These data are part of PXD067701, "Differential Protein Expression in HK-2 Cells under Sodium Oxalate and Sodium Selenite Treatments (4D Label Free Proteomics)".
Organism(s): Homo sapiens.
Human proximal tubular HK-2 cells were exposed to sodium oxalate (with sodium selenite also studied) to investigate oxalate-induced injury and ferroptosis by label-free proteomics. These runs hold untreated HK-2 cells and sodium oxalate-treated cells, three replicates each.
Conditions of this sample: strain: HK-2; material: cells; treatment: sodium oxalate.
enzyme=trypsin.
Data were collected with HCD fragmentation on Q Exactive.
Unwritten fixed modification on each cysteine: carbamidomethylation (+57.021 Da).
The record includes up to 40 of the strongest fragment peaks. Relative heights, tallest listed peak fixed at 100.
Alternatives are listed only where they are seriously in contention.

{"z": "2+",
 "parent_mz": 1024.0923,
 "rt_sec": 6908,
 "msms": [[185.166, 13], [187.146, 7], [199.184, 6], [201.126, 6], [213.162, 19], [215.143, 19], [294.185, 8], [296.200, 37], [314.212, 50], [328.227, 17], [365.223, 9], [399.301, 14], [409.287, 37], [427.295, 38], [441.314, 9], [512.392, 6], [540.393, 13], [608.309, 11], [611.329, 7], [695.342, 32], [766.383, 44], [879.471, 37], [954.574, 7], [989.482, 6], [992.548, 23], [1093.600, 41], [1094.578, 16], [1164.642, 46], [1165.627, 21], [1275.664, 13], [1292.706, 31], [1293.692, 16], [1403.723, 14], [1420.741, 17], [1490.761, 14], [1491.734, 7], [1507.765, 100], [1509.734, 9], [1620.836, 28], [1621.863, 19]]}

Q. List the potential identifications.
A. LVTLISQQATLLASNEAFK 0.99

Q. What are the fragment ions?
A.
1507.765,y(14)
314.212,b(3)
1164.642,y(11)
766.383,y(7)
1093.600,y(10)
427.295,b(4)
409.287,b(4)-H2O
879.471,y(8)
296.200,b(3)-H2O
695.342,y(6)
1292.706,y(12)
992.548,y(9)
213.162,b(2)
215.143,TL internal
328.227,TLI internal
1420.741,y(13)
399.301,a(4)
1403.723,y(13)-NH3
1490.761,y(14)-NH3
185.166,a(2)
1275.664,y(12)-NH3
608.309,y(5)
365.223,y(3)
294.185,y(2)
187.146,TL-CO internal
954.574,b(9)
201.126,VT internal

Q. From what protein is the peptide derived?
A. B-cell receptor-associated protein 31 (BCAP31, P51572), residues 119 to 137.